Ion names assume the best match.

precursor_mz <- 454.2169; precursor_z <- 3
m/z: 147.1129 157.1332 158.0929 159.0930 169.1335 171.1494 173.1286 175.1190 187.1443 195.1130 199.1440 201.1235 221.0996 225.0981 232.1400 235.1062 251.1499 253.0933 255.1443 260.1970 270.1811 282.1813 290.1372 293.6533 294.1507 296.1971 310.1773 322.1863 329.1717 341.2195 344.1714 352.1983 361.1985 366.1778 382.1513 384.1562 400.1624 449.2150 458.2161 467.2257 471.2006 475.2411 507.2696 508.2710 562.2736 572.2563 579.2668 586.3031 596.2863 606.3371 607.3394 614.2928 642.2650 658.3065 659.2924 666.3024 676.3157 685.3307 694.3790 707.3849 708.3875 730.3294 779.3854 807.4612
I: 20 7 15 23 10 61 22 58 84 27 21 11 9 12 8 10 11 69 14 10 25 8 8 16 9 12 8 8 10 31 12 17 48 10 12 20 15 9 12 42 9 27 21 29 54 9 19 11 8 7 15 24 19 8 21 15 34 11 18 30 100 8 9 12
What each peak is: 158.0929 y1-NH3; 159.0930 Imm-W; 175.1190 y1; 187.1443 a2; 344.1714 y2-NH3; 352.1983 b3; 361.1985 y2; 366.1778 int(IHD); 400.1624 int(HDF); 449.2150 b4-H2O; 458.2161 y3-NH3; 467.2257 b4; 471.2006 int(HDFA); 475.2411 y3; 562.2736 y4; 586.3031 a5; 596.2863 b5-H2O; 614.2928 b5; 658.3065 y5-H2O; 659.2924 y5-NH3; 676.3157 y5; 685.3307 b6; 730.3294 y6-NH3
Best match: TIHDFANSNWR
Probability: 99%
PTMs: none | Chemical formula: C60H85N19O18 | Backbone bonds with an ion: 8 of 10 | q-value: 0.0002 | Protein match: Uncharacterized protein (e96h0303, Q402D2) | Measured neutral mass: 1359.629 Da | Order not fixed by the main ion series: T1-H3

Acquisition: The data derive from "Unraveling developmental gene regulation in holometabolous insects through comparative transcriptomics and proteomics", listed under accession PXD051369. Sample origin: Bombyx mori. Recorded for this sample: material: whole animal; time: egg, freshly laid (white); stage: egg. Proteins were cut into peptides with trypsin. Instrument: Orbitrap Exploris 480; fragmentation: HCD.